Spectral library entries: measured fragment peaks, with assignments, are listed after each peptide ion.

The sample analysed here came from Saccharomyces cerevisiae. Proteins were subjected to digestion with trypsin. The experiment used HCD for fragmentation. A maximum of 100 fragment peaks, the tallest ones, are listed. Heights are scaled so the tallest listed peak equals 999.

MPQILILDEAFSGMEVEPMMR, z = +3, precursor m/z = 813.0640
101.07 : 170 (immonium Q); 102.06 : 142 (immonium E); 104.05 : 196 (immonium M)
110.07 : 82; 120.08 : 999 (immonium F); 129.10 : 199
136.08 : 347; 143.12 : 64; 147.10 : 76
147.11 : 107; 159.09 : 96; 169.10 : 48
171.11 : 48; 173.09 : 64; 175.12 : 168 (y(1))
182.08 : 47; 183.11 : 41; 185.13 : 34
185.17 : 65; 187.11 : 37; 187.15 : 39
195.07 : 33; 197.13 : 41; 201.12 : 81 (int(LD-28))
211.15 : 38; 213.16 : 64; 226.12 : 86 (int(PQ))
227.18 : 54 (int(IL)); 228.14 : 57; 229.12 : 96 (int(LD))
242.15 : 52 (int(QI)); 245.08 : 92 (int(DE)); 247.11 : 49
260.20 : 39; 272.13 : 34; 285.15 : 37
289.13 : 39 (y(2)-17); 292.13 : 168 (int(FSG)); 293.12 : 139
294.18 : 37; 295.79 : 30; 306.16 : 31 (y(2))
310.14 : 117; 339.20 : 74 (int(PQI)); 357.18 : 108
358.17 : 52; 371.19 : 57; 397.22 : 33
412.92 : 36; 417.21 : 34; 436.19 : 49
441.21 : 32; 452.29 : 79 (int(PQIL)); 455.21 : 35 (int(EVEP))
470.25 : 95 (b(4)); 517.23 : 68 (y(4)-17); 534.26 : 493 (y(4))
536.26 : 81; 541.30 : 50; 555.34 : 57 (a(5))
562.81 : 47; 565.38 : 88; 570.31 : 90
583.34 : 178 (b(5)); 585.34 : 38; 595.31 : 36
655.37 : 49; 663.30 : 290 (y(5)); 667.36 : 38
696.42 : 198 (b(6)); 699.37 : 41; 700.36 : 50
732.37 : 45; 762.37 : 360 (y(6)); 795.43 : 52
796.37 : 62; 803.95 : 105; 806.86 : 45
809.50 : 53 (b(7)); 862.47 : 49; 872.44 : 68
891.41 : 302 (y(7)); 915.47 : 47; 924.53 : 139 (b(8))
932.48 : 51; 933.48 : 58; 993.56 : 53
1011.53 : 58; 1022.47 : 98; 1046.56 : 76
1053.58 : 116 (b(9)); 1054.57 : 124; 1079.47 : 244 (y(9))
1106.61 : 46 (b(10)-18); 1124.60 : 189 (b(10)); 1125.61 : 102
1166.50 : 239 (y(10)); 1255.67 : 44
Reliability: high

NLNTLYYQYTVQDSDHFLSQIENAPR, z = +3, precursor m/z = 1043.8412
136.08 : 38 (immonium Y); 149.42 : 39; 173.13 : 32
175.12 : 34 (y(1)); 200.14 : 181 (a(2)); 205.07 : 44
216.10 : 79; 228.14 : 183 (b(2)); 228.16 : 36
272.18 : 58 (y(2)); 276.10 : 105; 292.13 : 33
308.71 : 29; 311.17 : 31; 342.18 : 32 (b(3))
389.19 : 56; 425.22 : 42 (b(4)-18); 426.21 : 31
434.20 : 46; 443.22 : 65 (b(4)); 455.20 : 46
486.21 : 65; 503.22 : 43; 538.30 : 69 (b(5)-18)
552.32 : 29; 581.27 : 37; 586.30 : 52 (y(5))
599.29 : 58; 616.31 : 44; 637.31 : 38
672.87 : 41; 681.36 : 64 (y(6)-18); 694.36 : 79
699.38 : 48 (y(6)); 728.33 : 55; 745.36 : 76
793.42 : 57; 870.41 : 38 (y(15)-17^2); 914.48 : 88 (y(8))
963.54 : 74; 979.48 : 43; 1027.55 : 117 (y(9))
1060.51 : 77 (y(18)^2); 1062.60 : 51; 1116.03 : 69 (y(19)-17^2)
1124.54 : 70 (y(19)^2); 1174.62 : 80 (y(10)); 1198.58 : 35
1206.08 : 110 (y(20)^2); 1207.05 : 54 (b(20)-18^2); 1287.60 : 80 (y(21)^2)
1288.12 : 167; 1311.68 : 65 (y(11)); 1344.73 : 999
1345.15 : 55; 1345.68 : 48; 1473.76 : 156
1513.74 : 48 (y(13)); 1586.88 : 84; 1628.77 : 36 (y(14))
1629.78 : 56 (y(14) 13C); 1700.91 : 44
Reliability: high

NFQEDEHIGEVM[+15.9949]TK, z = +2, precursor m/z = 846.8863
101.07 : 435 (immonium Q); 120.08 : 498 (immonium F); 129.10 : 342 (y(1)-18)
147.11 : 294 (y(1)); 174.45 : 214; 234.13 : 999 (a(2))
248.16 : 584 (y(2)); 262.12 : 339 (b(2)); 373.14 : 308
390.18 : 393 (b(3)); 395.20 : 271 (y(3)); 494.27 : 261 (y(4))
616.33 : 545 (y(6)-64); 680.34 : 628 (y(6)); 789.87 : 305 (y(13)^2)
814.89 : 388 (p-64^2); 872.37 : 276; 930.47 : 342 (y(8))
1013.43 : 251 (b(8)); 1134.59 : 469
Reliability: high

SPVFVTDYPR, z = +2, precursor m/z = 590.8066
105.97 : 56; 105.99 : 44; 108.50 : 45
110.07 : 209; 120.08 : 813 (immonium F); 129.10 : 191
130.09 : 92; 136.08 : 999 (immonium Y); 143.12 : 75
144.57 : 53; 147.11 : 113; 157.10 : 301 (a(2))
158.09 : 62 (y(1)-17); 169.13 : 152; 173.13 : 909
175.12 : 277 (y(1)); 185.09 : 251 (b(2)); 197.13 : 92
199.18 : 70; 200.14 : 63; 201.12 : 287
207.11 : 85; 218.15 : 75; 219.15 : 50
221.09 : 86; 233.17 : 49; 234.15 : 97
235.11 : 66; 239.10 : 56; 249.16 : 61
255.15 : 79 (y(2)-17); 266.15 : 84 (b(3)-18); 284.16 : 205 (b(3))
285.16 : 76; 299.14 : 64; 312.18 : 400
323.18 : 54; 380.20 : 49; 430.23 : 67
435.24 : 191 (y(3)); 466.27 : 53; 513.28 : 113
555.27 : 104; 556.27 : 110; 573.29 : 66
612.33 : 70; 613.32 : 65; 615.32 : 54
630.30 : 261; 648.36 : 62; 649.35 : 75
650.35 : 80; 651.31 : 224 (y(5)); 668.35 : 92
669.35 : 132; 670.35 : 158; 676.34 : 202
677.35 : 290; 679.35 : 64; 729.37 : 175
750.38 : 288 (y(6)); 752.38 : 56; 796.42 : 77
797.43 : 160; 799.43 : 90; 816.39 : 384
823.41 : 150; 824.41 : 235; 825.42 : 270
831.42 : 65; 832.41 : 234; 859.48 : 66
897.45 : 483 (y(7)); 909.51 : 98; 911.49 : 56
929.49 : 136; 937.50 : 99; 945.51 : 54
946.50 : 82; 996.52 : 210 (y(8)); 1026.51 : 63
1043.54 : 272; 1142.60 : 105; 1143.59 : 108
Reliability: high